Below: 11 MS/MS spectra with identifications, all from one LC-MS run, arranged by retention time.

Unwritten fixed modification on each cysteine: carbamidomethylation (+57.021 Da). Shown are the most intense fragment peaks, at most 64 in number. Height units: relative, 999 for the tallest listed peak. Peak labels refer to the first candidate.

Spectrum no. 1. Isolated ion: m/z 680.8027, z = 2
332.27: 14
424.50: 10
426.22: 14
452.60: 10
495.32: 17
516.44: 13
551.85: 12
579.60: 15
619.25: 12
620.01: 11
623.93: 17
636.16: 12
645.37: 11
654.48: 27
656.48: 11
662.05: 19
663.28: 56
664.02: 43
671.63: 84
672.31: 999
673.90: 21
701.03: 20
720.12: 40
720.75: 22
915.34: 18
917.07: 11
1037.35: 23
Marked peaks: 720.12 y5; 1037.35 b9-NH3; 671.63 precursor-H2O²⁺
Sequence: QENGPDLYHCK (confidence 90%)
Modified residues: only the fixed ones; Elemental formula: C57H85N17O20S; Share of listed intensity explained: 9%; Bonds covered: 1 of 10; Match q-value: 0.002; Protein match: Uncharacterized protein (Amuc_1704, B2UMG6); Observed mass: 1359.591 Da; Order not shown by the fragments: Q1-D6, L7-K11

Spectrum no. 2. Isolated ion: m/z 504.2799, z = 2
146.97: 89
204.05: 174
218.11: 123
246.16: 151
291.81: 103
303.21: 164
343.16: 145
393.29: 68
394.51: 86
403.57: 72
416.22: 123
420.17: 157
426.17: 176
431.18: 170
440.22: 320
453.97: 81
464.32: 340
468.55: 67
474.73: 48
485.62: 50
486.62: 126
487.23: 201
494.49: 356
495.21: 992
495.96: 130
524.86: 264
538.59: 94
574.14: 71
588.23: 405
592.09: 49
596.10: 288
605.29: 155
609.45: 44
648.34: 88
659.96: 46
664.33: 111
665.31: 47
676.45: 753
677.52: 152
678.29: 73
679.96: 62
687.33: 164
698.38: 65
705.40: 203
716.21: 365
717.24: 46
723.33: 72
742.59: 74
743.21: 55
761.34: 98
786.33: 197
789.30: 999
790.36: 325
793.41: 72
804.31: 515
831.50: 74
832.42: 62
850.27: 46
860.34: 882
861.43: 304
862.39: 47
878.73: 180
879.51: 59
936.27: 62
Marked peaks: 146.97 y1 +K; 204.05 y2 +G; 303.21 y3 +V; 416.22 y4 +I; 487.23 y5 +A; 588.23 y6 +T; 716.21 y7 +Q; 440.22 y8²⁺ +Y; 291.81 b3 +AGY; 420.17 b4 +Q; 592.09 b6 +TA; 705.40 b7 +I; 804.31 b8 +V; 698.38 y7-H2O; 574.14 b6-H2O; 687.33 b7-H2O; 786.33 b8-H2O; 495.21 precursor-H2O²⁺; 717.24 y7+i
Sequence: AGYQTAIVGK (confidence 99%)
Modified residues: none; Elemental formula: C45H74N12O14; Share of listed intensity explained: 36%; Bonds covered: 8 of 9; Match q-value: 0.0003; Protein match: Sulfatase (Amuc_1033, B2UQX4); Observed mass: 1006.545 Da; Order not shown by the fragments: A1-G2

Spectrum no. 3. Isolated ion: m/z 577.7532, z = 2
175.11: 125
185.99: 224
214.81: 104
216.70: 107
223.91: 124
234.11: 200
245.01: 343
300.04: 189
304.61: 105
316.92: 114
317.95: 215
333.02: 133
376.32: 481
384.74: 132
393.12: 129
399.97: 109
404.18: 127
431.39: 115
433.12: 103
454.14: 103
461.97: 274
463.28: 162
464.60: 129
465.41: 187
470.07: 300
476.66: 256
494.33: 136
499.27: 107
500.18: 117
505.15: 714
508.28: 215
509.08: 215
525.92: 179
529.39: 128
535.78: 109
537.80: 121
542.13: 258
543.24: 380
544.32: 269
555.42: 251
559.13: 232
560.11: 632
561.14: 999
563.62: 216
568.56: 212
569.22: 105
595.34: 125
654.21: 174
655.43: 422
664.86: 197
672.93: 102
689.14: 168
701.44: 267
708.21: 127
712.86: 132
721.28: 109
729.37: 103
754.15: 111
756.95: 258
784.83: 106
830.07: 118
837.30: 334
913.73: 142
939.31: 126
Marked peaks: 404.18 y4; 708.21 y7 +GSC; 837.30 y8 +E; 317.95 b2 +MW; 300.04 b2-H2O
Sequence: MWEGSCSIGK (confidence 90%)
Modified residues: only the fixed ones; Elemental formula: C48H75N13O16S2; Share of listed intensity explained: 7%; Bonds covered: 3 of 9; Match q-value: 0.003; Protein match: oligopeptidase A (Amuc_2167, B2UPU6); Observed mass: 1153.492 Da; Order not shown by the fragments: M1-W2, G4-C6, S7-K10

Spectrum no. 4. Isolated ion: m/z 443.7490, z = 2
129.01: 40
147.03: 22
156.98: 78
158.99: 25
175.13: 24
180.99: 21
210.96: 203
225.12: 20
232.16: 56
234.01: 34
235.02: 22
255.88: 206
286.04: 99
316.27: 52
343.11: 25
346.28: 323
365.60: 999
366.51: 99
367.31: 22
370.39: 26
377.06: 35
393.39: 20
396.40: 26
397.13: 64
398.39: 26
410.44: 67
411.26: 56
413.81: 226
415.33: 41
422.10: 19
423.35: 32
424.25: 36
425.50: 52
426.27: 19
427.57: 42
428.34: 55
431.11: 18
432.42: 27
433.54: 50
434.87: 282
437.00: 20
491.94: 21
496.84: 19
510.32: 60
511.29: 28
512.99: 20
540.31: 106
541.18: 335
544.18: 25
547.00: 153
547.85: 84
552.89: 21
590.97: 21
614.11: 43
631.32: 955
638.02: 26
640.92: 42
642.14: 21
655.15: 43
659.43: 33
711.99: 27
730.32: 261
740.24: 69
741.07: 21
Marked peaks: 175.13 y1 +R; 232.16 y2 +G; 346.28 y3 +N; 631.32 y5 +WV; 730.32 y6 +V; 365.60 y6²⁺; 255.88 b3 +GVV; 541.18 b5 +WV; 655.15 b6 +N; 424.25 b4-H2O; 129.01 a2; 434.87 precursor-H2O²⁺; 158.99 imm(W)
Sequence: GVVWVNGR (confidence 99%)
Modified residues: none; Elemental formula: C40H63N13O10; Share of listed intensity explained: 59%; Bonds covered: 5 of 7; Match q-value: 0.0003; Protein match: Beta-galactosidase (Amuc_1686, B2UM60); Observed mass: 885.483 Da; Order not shown by the fragments: G1-V2, W4-V5

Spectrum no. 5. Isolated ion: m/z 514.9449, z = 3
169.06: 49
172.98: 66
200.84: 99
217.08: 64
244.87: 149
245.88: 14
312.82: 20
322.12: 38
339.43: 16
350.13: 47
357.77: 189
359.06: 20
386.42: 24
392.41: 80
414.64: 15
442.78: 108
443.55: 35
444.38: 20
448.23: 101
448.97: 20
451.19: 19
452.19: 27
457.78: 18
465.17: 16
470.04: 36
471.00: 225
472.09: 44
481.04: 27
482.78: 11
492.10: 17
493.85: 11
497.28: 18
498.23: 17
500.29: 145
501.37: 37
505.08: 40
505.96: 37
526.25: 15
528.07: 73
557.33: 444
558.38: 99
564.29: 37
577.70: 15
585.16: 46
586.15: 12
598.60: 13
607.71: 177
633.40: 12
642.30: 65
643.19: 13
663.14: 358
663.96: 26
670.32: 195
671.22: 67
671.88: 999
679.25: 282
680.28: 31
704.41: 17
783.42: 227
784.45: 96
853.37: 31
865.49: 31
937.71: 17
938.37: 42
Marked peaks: 607.71 y10²⁺; 671.88 y11²⁺ +Q; 448.23 y11³⁺; 642.30 b11²⁺; 663.14 y11-H2O²⁺
Sequence: TVQYIPHVTDEIK (confidence 99%)
Modified residues: none; Elemental formula: C70H111N17O22; Share of listed intensity explained: 32%; Bonds covered: 3 of 12; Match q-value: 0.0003; Protein match: CTP synthase (pyrG, B2ULX0); Observed mass: 1541.813 Da; Order not shown by the fragments: T1-V2, Y4-E11, I12-K13

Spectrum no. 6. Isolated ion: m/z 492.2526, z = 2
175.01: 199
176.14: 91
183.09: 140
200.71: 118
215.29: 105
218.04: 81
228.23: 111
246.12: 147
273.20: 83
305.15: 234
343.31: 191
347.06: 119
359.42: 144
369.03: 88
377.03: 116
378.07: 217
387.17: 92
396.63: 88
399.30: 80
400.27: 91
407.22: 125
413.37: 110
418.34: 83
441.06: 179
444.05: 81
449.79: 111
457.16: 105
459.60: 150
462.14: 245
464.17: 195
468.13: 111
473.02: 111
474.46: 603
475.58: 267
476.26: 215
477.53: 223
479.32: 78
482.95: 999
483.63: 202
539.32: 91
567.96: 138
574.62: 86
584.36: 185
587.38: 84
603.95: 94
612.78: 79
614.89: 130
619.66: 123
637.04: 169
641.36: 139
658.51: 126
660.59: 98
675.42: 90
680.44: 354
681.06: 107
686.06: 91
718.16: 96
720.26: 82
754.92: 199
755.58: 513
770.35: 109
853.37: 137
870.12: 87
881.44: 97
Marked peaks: 175.01 y1 +R; 246.12 y2 +A; 347.06 y3 +T; 641.36 y5 +FF; 755.58 y6 +N; 343.31 b3 +LDN; 720.26 b6-H2O; 482.95 precursor-H2O²⁺
Sequence: LDNFFTAR (confidence 99%)
Modified residues: none; Elemental formula: C45H66N12O13; Share of listed intensity explained: 23%; Bonds covered: 5 of 7; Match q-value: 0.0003; Protein match: TonB-dependent receptor (Amuc_1684, B2UM58); Observed mass: 982.491 Da; Order not shown by the fragments: L1-D2

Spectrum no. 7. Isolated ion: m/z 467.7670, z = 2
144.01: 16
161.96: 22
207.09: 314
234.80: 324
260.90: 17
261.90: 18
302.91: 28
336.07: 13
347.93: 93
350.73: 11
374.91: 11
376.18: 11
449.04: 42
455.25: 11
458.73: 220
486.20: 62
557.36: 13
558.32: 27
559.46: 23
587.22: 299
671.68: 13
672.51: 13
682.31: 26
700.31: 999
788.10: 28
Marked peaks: 486.20 y4; 587.22 y5 +T; 700.31 y6 +L; 234.80 b2 +SF; 347.93 b3 +L; 449.04 b4 +T; 788.10 b7 +PLE; 682.31 y6-H2O; 207.09 a2; 458.73 precursor-H2O²⁺
Sequence: SFLTPLEK (confidence 99%)
Modified residues: none; Elemental formula: C44H71N9O13; Share of listed intensity explained: 91%; Bonds covered: 4 of 7; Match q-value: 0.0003; Protein match: Aminoglycoside phosphotransferase domain-containing protein (Amuc_0030, B2UL88); Observed mass: 933.519 Da; Order not shown by the fragments: S1-F2, P5-E7

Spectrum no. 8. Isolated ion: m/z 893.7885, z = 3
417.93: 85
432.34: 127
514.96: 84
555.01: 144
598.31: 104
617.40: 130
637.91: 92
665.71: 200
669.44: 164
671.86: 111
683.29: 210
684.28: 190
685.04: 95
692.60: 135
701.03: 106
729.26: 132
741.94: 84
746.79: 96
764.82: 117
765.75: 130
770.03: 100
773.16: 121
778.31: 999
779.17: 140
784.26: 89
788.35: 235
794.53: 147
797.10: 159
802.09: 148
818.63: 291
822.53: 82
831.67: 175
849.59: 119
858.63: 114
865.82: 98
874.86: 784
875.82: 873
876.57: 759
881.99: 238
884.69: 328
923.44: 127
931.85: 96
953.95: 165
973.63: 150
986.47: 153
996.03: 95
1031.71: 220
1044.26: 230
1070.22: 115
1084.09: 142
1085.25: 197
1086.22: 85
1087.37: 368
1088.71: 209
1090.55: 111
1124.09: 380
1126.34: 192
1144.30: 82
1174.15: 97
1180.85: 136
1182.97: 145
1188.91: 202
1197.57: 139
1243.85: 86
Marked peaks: 432.34 y3 +EQR; 617.40 y5 +NA; 797.10 y14²⁺; 953.95 y17²⁺ +SNI; 1070.22 y19²⁺ +MT; 1087.37 b10; 818.63 b15²⁺; 874.86 b16²⁺ +L
Sequence: NTVIIMTSNIGSQYILNEANAEQR (confidence 90%)
Modified residues: none; Elemental formula: C113H187N33O40S; Share of listed intensity explained: 17%; Bonds covered: 7 of 23; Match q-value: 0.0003; Protein match: Chaperone protein ClpB (clpB, B2UQD4); Observed mass: 2678.344 Da; Order not shown by the fragments: N1-I5, M6-T7, S8-I10, G11-I15, N17-A19, N20-A21, E22-R24

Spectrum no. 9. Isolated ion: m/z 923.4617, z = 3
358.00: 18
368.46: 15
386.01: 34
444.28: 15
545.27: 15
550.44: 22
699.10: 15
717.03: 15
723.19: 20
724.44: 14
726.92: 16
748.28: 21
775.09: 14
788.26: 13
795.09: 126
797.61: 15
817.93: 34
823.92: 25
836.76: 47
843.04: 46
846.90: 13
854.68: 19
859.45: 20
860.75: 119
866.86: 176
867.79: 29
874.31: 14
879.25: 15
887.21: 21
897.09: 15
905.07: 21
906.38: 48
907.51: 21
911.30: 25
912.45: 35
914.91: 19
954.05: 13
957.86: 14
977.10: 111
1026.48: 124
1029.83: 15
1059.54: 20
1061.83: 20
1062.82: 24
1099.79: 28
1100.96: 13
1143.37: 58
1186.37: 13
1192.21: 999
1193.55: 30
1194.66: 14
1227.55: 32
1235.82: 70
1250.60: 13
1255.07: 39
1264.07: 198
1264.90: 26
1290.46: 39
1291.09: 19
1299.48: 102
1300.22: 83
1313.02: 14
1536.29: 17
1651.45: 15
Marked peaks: 1099.79 y10; 550.44 y10²⁺; 977.10 y17²⁺; 1026.48 y18²⁺ +V; 1061.83 y19²⁺ +A; 1143.37 y20²⁺ +Y; 1192.21 y21²⁺ +P; 795.09 y21³⁺; 1235.82 y22²⁺ +S; 1264.07 y23²⁺ +G; 1299.48 y24²⁺ +A; 866.86 y24³⁺; 386.01 b5; 1193.55 b12; 1255.07 y23-H2O²⁺; 860.75 y15-H2O²⁺ or y24-H2O³⁺; 1100.96 y10+i; 1194.66 b12+i
Sequence: GLAGSPYAVVDYFDVDPDLASSPEKR (confidence 90%)
Modified residues: none; Elemental formula: C124H186N30O42; Share of listed intensity explained: 69%; Bonds covered: 10 of 25; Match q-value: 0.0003; Protein match: Alpha amylase catalytic region (Amuc_1637, B2UM13); Observed mass: 2767.363 Da; Order not shown by the fragments: G1-L2, V10-Y12, F13-D16, P17-R26

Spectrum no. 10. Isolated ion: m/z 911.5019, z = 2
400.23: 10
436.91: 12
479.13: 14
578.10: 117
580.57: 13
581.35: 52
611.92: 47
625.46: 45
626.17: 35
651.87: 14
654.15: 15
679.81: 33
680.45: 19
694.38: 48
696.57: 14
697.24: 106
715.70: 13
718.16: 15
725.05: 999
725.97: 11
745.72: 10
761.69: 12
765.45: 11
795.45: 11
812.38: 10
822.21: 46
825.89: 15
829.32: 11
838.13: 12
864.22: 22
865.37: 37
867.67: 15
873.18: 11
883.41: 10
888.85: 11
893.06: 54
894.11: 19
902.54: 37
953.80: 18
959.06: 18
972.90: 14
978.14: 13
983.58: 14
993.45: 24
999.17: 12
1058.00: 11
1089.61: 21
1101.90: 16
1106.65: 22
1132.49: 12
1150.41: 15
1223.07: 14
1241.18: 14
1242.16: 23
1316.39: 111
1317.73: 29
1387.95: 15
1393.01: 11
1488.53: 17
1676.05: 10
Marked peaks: 581.35 y5; 694.38 y6 +L; 864.22 y8 +GL; 993.45 y9 +E; 1106.65 y10 +L; 1316.39 y12 +PI; 1089.61 y10-NH3; 902.54 precursor-H2O²⁺
Sequence: WFTAPILEGLLPHAEK (confidence 90%)
Modified residues: none; Elemental formula: C88H132N20O22; Share of listed intensity explained: 14%; Bonds covered: 6 of 15; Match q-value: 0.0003; Protein match: D-3-phosphoglycerate dehydrogenase (Amuc_0705, B2UQ07); Observed mass: 1820.989 Da; Order not shown by the fragments: W1-A4, P5-I6, G9-L10, P12-K16

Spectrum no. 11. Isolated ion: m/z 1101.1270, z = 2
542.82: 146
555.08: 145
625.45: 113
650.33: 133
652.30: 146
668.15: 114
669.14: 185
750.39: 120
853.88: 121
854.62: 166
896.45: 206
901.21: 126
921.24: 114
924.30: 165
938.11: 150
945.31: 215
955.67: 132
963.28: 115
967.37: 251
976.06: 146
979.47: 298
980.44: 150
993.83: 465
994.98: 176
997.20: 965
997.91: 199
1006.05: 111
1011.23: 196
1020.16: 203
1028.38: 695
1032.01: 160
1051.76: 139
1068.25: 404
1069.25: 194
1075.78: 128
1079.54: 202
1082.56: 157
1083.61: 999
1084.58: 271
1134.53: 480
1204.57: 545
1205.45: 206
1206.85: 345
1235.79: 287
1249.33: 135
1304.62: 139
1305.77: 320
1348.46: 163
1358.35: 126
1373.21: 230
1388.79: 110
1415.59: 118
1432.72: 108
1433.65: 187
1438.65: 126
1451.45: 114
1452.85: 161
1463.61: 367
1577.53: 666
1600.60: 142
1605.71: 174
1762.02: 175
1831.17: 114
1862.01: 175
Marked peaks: 1204.57 y10; 1305.77 y11 +T; 1433.65 y13 +GA; 1605.71 y15 +AT; 896.45 b10; 997.20 b11 +T; 1304.62 b14 +PLP; 650.33 b7-NH3; 979.47 b11-H2O; 750.39 y6 or b8-H2O; 1205.45 y10+i
Sequence: NVVLGLATGATPLPFYAELVR (confidence 90%)
Modified residues: none; Elemental formula: C103H165N25O28; Share of listed intensity explained: 22%; Bonds covered: 5 of 20; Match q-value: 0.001; Protein match: Glucosamine-6-phosphate deaminase (nagB, B2UN29); Observed mass: 2200.239 Da; Order not shown by the fragments: N1-L6, A7-T8, G9-A10, P12-P14, F15-R21

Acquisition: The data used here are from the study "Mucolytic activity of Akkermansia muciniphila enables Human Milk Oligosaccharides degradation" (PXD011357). This one is from Akkermansia muciniphila ATCC BAA-835. Recorded for this sample: strain: Muc T (ATCC BAA-835); material: cells; genotype: wild type; medium: basal medium with 0.5% purified mucin; time: 15 h. Proteins were digested with trypsin. Fragmentation by CID; spectra measured on LTQ Orbitrap. Fragments were measured at unit resolution, so match them within 0.5 m/z.